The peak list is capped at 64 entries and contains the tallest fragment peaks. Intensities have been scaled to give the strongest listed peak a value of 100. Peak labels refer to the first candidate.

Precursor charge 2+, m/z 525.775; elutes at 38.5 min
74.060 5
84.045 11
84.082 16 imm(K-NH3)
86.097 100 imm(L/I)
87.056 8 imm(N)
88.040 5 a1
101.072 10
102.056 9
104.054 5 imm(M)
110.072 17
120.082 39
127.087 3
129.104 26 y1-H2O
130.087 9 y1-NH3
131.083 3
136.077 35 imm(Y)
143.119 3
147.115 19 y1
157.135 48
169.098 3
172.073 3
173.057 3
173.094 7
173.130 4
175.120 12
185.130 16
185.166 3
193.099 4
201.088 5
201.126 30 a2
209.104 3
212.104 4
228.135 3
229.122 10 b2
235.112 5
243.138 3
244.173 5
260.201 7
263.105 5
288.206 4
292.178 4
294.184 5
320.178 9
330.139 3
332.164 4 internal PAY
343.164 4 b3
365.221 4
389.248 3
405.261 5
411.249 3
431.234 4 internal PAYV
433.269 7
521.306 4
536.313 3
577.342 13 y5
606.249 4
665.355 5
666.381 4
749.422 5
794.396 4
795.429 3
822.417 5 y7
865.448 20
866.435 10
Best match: DLNMPAYVK (confidence 30%)
Precursor neutral mass: 1049.535 Da

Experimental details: Species: Homo sapiens. Recorded for this sample: strain: HK-2; material: cells. Cleaved with trypsin. Spectra from Q Exactive, fragmentation method HCD.